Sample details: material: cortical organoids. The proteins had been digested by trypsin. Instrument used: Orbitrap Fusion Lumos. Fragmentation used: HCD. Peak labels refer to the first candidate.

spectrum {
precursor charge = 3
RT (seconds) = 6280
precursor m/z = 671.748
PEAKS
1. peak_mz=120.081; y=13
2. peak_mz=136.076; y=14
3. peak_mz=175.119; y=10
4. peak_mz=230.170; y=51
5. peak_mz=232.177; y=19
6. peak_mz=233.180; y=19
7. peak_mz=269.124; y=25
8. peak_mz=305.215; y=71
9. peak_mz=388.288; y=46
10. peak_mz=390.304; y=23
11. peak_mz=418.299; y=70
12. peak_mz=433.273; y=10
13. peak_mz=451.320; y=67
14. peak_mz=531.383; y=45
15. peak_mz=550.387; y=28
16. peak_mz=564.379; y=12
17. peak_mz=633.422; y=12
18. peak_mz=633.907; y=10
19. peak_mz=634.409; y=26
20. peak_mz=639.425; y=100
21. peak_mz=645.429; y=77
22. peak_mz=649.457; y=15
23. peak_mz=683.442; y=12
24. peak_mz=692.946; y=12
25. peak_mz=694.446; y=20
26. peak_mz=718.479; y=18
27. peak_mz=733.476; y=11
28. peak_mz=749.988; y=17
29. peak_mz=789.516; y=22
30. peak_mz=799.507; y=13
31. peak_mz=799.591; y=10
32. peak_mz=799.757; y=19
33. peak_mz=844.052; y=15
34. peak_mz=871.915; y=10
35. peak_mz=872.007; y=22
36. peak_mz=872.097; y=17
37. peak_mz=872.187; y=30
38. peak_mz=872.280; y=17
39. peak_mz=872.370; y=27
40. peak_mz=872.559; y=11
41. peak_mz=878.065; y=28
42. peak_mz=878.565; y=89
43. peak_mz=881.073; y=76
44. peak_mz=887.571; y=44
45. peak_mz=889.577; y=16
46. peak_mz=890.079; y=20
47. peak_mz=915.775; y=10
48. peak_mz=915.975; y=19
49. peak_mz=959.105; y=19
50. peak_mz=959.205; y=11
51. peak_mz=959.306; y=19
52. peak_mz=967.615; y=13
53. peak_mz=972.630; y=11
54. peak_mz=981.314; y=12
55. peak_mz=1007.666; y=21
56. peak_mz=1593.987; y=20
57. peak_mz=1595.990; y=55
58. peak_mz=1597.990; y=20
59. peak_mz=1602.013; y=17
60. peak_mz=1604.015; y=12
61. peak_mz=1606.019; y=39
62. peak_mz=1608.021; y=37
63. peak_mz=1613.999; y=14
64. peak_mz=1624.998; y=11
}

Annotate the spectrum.
mz,ion
136.076,imm Y
305.215,cleaved tag
390.304,a1
418.299,b1
451.320,y1
531.383,b2
550.387,y2
633.907,b6-H3PO4++
649.457,y3
683.442,b7-H3PO4++
692.946,y7-H3PO4++
694.446,b3
718.479,y4-H3PO4
789.516,y5-H3PO4

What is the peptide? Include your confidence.
[+304.2071]-LLYK[+304.2071]AS[+79.9663]VVK[+304.2071]
Chance of being right: 99%

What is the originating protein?
Sphingomyelin phosphodiesterase 3 (SMPD3, Q9NY59), residues 323 to 331.